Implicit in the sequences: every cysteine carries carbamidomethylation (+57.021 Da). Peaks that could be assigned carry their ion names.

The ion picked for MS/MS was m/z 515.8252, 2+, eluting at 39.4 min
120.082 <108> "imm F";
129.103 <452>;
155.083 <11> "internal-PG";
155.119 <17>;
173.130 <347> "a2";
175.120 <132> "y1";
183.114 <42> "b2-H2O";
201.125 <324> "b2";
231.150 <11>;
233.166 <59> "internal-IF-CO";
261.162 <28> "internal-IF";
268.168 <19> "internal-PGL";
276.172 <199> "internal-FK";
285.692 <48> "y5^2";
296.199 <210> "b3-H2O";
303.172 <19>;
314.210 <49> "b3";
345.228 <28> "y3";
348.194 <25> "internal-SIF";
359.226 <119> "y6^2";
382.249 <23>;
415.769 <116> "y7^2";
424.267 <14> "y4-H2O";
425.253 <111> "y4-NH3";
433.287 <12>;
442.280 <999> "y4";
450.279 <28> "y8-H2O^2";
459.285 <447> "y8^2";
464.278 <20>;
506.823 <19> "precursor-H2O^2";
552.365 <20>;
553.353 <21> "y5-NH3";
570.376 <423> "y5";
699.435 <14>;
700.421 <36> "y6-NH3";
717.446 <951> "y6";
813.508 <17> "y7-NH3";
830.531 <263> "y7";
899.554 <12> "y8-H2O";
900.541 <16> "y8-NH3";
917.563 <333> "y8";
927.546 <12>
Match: ISIFKPGLR
Certainty: 0.99
Alternatives: none found
Modifications: none
Theoretical neutral mass: 1029.6335 Da
Precursor mass error: +2.3 ppm
Share of listed intensity explained: 90%
Backbone bonds with an ion: 7 of 8
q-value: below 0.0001
From protein: Single-stranded DNA-binding protein, mitochondrial (LOC113508427, A0A7E5X262)
Taxon: Trichoplusia ni
Observed mass: 1029.636 Da

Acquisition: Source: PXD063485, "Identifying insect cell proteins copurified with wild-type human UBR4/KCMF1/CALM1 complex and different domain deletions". Species sampled: Trichoplusia ni. Sample conditions: strain: High Five cells; material: purified recombinant human UBR4/KCMF1/CALM1 complex with copurified insect proteins; extract: HisTrap affinity and size-exclusion purification. For digestion, trypsin was used. Instrument and fragmentation method: Orbitrap Exploris 480, HCD.